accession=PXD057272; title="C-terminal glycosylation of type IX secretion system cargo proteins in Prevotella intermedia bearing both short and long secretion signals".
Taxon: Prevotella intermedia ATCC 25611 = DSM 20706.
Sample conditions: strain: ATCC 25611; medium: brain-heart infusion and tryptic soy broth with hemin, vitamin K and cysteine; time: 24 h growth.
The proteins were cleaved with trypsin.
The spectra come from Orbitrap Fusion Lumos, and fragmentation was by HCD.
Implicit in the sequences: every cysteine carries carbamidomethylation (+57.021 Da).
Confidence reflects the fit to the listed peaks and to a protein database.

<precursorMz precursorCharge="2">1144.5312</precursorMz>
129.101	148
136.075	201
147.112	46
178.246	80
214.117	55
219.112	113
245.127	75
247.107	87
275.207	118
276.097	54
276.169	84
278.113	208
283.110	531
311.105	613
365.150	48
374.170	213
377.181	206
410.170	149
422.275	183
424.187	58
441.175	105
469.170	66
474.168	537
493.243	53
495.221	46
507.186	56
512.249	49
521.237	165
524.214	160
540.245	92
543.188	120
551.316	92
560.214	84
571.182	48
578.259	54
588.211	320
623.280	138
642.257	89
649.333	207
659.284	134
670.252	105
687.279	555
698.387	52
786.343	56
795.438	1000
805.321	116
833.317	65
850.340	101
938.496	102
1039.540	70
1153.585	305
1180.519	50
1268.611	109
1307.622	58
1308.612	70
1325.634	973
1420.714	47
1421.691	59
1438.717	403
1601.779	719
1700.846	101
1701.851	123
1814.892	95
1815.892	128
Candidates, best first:
1. M[+15.9949]YYNVYIGDNTE[+14.0157]PFEFKK - probable, 90%
Calculated monoisotopic mass: 2287.0507 Da
Backbone bonds with an ion: 16 of 17
Measured neutral mass: 2287.048 Da
Residues whose order the peaks leave open: M1-Y2
Marked peaks:
ion	m/z
y1-H2O	129.101
imm Y	136.075
y1	147.112
int. NV	214.117
int. PF	245.127
b2-CH4SO	247.107
y2	275.207
int. FK	276.169
int. YN	278.113
a2	283.110
b2	311.105
int. PFE	374.170
int. YNV	377.181
b3-CH4SO	410.170
y3	422.275
int. FEF	424.187
int. YYN	441.175
b3	474.168
int. PFEF	521.237
b4-CH4SO	524.214
int. YYNV	540.245
y4	551.316
a4	560.214
b4-NH3	571.182
b4	588.211
b5-CH4SO	623.280
int. PFEFK	649.333
a5	659.284
b5-NH3	670.252
b5	687.279
y5	698.387
b6-CH4SO	786.343
y6	795.438
b6-NH3	833.317
b6	850.340
y7	938.496
y8	1039.540
y9	1153.585
y10	1268.611
y11-H2O	1307.622
y11-NH3	1308.612
y11	1325.634
y12-H2O	1420.714
y12-NH3	1421.691
y12	1438.717
y13	1601.779
y14	1700.846
y14 isotope	1701.851
y15	1814.892
y15 isotope	1815.892